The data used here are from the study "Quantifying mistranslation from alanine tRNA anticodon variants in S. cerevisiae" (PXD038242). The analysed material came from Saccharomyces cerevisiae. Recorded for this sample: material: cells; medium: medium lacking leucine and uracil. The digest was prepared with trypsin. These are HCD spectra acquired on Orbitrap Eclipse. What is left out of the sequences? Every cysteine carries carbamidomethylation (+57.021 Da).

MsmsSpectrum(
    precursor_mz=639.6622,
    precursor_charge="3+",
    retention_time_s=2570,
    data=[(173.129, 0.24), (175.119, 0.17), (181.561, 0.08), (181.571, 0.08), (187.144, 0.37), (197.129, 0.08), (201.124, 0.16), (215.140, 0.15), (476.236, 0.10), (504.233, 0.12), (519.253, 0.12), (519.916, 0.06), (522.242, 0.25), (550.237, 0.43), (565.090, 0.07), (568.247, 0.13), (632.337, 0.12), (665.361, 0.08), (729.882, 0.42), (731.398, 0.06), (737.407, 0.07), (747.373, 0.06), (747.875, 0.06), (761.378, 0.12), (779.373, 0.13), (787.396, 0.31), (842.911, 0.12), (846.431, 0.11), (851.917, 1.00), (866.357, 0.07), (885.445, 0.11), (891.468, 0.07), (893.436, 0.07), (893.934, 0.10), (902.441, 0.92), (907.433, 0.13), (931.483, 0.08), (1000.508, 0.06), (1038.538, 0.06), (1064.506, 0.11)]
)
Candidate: LTEDERIEK(ac)ELNTER (prob. 99%)
Formula: C79H133N23O32; Error: +8.4 ppm; Explained intensity: 61%; Backbone bonds with an ion: 10 of 14; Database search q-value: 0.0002; Precursor neutral mass: 1915.965 Da
Peak assignments:
175.119	y1
187.144	a2
197.129	b2-18
215.140	b2
519.253	y4
632.337	y5
665.361	y10(2+)
729.882	y11(2+)
747.875	b12-18(2+)
761.378	y6
787.396	y12(2+)
842.911	y13-18(2+)
851.917	y13(2+)
893.436	y14-18(2+)
893.934	y14-17(2+)
902.441	y14(2+)
931.483	y7